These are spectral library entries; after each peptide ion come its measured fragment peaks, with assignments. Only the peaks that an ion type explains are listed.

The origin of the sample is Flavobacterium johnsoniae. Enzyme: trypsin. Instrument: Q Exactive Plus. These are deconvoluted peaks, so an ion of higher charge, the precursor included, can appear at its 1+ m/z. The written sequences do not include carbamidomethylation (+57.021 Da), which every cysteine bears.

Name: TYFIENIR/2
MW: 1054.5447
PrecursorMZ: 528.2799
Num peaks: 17
74.06 3 a1
84.04 10 immonium E-H2O
86.10 56 immonium L/I
87.06 7 immonium N
102.06 4 immonium E
120.08 22 immonium F
136.08 23 immonium Y
175.12 10 y1
200.14 4 NI-CO internal
228.13 3 NI internal
237.12 100 a2
247.11 26 b2-H2O
265.12 29 b2
402.24 7 y3
531.29 25 y4
644.37 32 y5
791.44 93 y6
Match confidence: secure, 98%

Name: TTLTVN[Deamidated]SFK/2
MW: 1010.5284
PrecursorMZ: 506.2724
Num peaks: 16
120.08 20 immonium F
129.10 25 y1-H2O
130.09 48 y1-NH3
147.11 19 y1
175.11 50 a2
185.09 20 b2-H2O
203.10 31 b2
294.18 5 y2
298.17 18 b3-H2O
381.21 14 y3
478.23 4 y4-H2O
496.24 12 y4
595.31 17 y5
696.36 96 y6
809.44 100 y7
910.49 6 y8
Match confidence: secure, 99%